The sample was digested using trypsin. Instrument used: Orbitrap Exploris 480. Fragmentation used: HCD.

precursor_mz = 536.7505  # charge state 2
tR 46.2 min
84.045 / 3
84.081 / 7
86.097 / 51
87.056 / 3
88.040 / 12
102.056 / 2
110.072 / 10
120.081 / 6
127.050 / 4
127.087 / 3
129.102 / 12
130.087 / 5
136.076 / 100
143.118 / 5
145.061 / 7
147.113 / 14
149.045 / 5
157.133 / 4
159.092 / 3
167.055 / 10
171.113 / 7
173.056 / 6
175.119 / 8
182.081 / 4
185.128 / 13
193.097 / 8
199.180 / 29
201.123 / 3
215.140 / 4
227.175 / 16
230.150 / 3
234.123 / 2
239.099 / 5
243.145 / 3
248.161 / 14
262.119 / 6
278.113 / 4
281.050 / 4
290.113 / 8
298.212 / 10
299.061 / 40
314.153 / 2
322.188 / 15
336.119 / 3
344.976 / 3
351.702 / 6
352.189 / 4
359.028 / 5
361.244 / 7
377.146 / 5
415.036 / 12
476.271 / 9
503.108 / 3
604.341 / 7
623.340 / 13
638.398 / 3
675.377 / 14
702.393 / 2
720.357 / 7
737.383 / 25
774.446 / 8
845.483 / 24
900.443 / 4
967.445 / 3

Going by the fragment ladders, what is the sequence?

The precursor ion at m/z 536.7505 carries charge 2+, so its neutral mass is 1071.486 Da.

y series read C-terminus first; origin at water plus a proton (19.018):
y1 147.113: +128.095 = K
y2 248.161: +101.048 = T
y3 361.244: +113.083 = L/I
y4 476.271: +115.027 = D
y5 623.340: +147.069 = F
y6 737.383: +114.043 = N
y7 900.443: +163.060 = Y
Whole peptide (MH+) minus the last y ion: 172.05 = possibly D + G (order not shown)

From a start of one proton (1.007), the b ions read from the N-terminal end:
b2 173.056: +172.049 = possibly D + G (order not shown)
b3 336.119: +163.063 = Y

Reading, N- to C-terminus: [172.049 Da]YNFDLTK (unresolved stretches are given as masses). Mass does not tell L from I, so L stands for either.

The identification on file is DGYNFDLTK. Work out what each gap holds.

DG accounts for the 172.049 gap (calc. 172.048).
Calculated mass 1071.487 Da; observed 1071.486 Da.

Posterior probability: 99%
Peak annotations: y1 (147.11) | y2 (248.16) | y3 (361.24) | y4 (476.27) | y5 (623.34) | y6 (737.38) | y7 (900.44) | b2 (173.06) | b3 (336.12) | y1-H2O (129.10) | y1-NH3 (130.09) | y2-H2O (230.15) | y6-NH3 (720.36) | a1 (88.04) | a2 (145.06) | int LT (215.14) | int NF-CO (234.12) | int NF (262.12) | int YN (278.11) | int NFD (377.15) | K-NH3 immonium (84.08) | L/I immonium (86.10) | N immonium (87.06) | F immonium (120.08) | Y immonium (136.08)